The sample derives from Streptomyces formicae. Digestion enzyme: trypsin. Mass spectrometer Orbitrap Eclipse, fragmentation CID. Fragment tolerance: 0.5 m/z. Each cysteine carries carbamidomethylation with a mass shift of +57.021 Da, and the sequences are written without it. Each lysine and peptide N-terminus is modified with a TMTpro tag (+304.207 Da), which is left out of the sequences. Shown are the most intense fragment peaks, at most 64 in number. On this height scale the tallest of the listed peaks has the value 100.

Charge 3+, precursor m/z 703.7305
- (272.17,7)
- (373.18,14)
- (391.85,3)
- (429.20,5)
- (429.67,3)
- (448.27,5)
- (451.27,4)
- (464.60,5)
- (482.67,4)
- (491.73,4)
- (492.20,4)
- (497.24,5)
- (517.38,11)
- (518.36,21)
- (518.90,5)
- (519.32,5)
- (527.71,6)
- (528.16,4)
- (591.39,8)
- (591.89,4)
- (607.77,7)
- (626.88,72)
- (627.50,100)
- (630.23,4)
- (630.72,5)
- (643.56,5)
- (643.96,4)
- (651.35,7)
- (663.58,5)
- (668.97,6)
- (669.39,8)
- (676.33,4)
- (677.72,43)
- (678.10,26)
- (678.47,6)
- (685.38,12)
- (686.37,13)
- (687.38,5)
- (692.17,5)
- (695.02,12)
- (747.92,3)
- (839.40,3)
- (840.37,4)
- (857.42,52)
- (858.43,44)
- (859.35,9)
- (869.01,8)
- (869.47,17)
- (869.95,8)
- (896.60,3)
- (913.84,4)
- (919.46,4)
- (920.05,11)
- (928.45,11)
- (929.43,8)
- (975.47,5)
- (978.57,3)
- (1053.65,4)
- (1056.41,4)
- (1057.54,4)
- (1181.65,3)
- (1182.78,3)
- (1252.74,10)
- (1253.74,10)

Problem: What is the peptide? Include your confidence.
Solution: LVPAPLSAQAPGSGWTPR
Reliability: 99%

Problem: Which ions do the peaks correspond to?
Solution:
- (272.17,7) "y2"
- (373.18,14) "y3"
- (391.85,3) "?"
- (429.20,5) "y8^2"
- (429.67,3) "?"
- (448.27,5) "?"
- (451.27,4) "?"
- (464.60,5) "?"
- (482.67,4) "?"
- (491.73,4) "?"
- (492.20,4) "?"
- (497.24,5) "?"
- (517.38,11) "b2"
- (518.36,21) "?"
- (518.90,5) "?"
- (519.32,5) "?"
- (527.71,6) "?"
- (528.16,4) "?"
- (591.39,8) "b9^2"
- (591.89,4) "?"
- (607.77,7) "y12^2"
- (626.88,72) "b10^2"
- (627.50,100) "?"
- (630.23,4) "?"
- (630.72,5) "?"
- (643.56,5) "?"
- (643.96,4) "?"
- (651.35,7) "?"
- (663.58,5) "?"
- (668.97,6) "?"
- (669.39,8) "?"
- (676.33,4) "?"
- (677.72,43) "?"
- (678.10,26) "?"
- (678.47,6) "?"
- (685.38,12) "b4"
- (686.37,13) "y6-NH3"
- (687.38,5) "y6-NH3 13C"
- (692.17,5) "?"
- (695.02,12) "b12-H2O^2"
- (747.92,3) "?"
- (839.40,3) "y8-H2O"
- (840.37,4) "y8-NH3"
- (857.42,52) "y8"
- (858.43,44) "?"
- (859.35,9) "?"
- (869.01,8) "?"
- (869.47,17) "b15^2"
- (869.95,8) "?"
- (896.60,3) "?"
- (913.84,4) "?"
- (919.46,4) "b16^2"
- (920.05,11) "?"
- (928.45,11) "y9"
- (929.43,8) "y9 13C"
- (975.47,5) "?"
- (978.57,3) "?"
- (1053.65,4) "b8"
- (1056.41,4) "?"
- (1057.54,4) "?"
- (1181.65,3) "b9"
- (1182.78,3) "?"
- (1252.74,10) "b10"
- (1253.74,10) "b10 13C"

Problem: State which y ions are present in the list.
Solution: y2, y3, y8, y9 and y12.

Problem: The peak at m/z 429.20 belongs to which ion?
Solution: The peak at m/z 429.20 is y8^2: the last 8 residues (PGSGWTPR), charge 2+.

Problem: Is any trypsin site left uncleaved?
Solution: Zero missed sites.

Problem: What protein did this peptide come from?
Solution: Malonyl CoA-acyl carrier protein transacylase (KY5_7335, A0A291QLL4), residues 2670 to 2687.